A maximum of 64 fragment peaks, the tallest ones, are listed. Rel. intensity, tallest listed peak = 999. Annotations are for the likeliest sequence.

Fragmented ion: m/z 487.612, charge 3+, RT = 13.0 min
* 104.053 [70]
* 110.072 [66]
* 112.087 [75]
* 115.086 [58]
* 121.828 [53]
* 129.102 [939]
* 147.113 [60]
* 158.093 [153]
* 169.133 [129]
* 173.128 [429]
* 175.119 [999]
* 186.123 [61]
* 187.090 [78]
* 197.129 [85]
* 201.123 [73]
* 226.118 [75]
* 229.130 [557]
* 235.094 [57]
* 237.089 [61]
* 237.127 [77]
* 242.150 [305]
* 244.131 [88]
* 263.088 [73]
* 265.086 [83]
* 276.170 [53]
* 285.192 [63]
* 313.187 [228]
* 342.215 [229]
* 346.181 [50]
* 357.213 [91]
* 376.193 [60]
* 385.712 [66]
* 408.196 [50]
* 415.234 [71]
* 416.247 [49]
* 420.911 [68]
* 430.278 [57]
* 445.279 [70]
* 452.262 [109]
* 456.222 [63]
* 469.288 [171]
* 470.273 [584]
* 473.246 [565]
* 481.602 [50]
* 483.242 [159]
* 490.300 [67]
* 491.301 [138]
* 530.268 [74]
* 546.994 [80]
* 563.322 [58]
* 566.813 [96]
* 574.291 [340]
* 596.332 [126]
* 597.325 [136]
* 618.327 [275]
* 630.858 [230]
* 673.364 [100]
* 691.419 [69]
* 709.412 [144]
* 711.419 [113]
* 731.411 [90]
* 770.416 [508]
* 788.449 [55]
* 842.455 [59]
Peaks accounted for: imm(R-NH3) at 112.087 | y1-NH3 at 158.093 | a2 at 173.128 | y1 at 175.119 | b2 at 201.123 | y4++ at 237.127 | y3 at 376.193 | y7++ at 385.712 | b4 at 416.247 | y4-NH3 at 456.222 | y4 at 473.246 | internal-KSFK at 491.301 | b5 at 563.322 | y10++ at 566.813 | y5 at 574.291 | y11++ at 630.858 | y6 at 673.364 | b6 at 691.419 | y7 at 770.416
Candidates:
  SLKSFKPVTPSNR, probability 0.99
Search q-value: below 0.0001
Source protein: Large ribosomal subunit protein uL2 (rplB, B2UMT7)
Organism: Akkermansia muciniphila
Precursor neutral mass: 1459.814 Da
Residues whose order the peaks leave open: S1-L2, S11-N12

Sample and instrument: Taxon: Akkermansia muciniphila ATCC BAA-835. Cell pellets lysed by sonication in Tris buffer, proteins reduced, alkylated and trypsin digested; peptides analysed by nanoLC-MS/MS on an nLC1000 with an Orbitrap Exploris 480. Conditions of this sample: strain: MucT (ATCC BAA-835); material: cells; medium: basal medium; treatment: vehicle control; time: 21 h. The protease used was trypsin. Instrument = Orbitrap Exploris 480; fragmentation = HCD.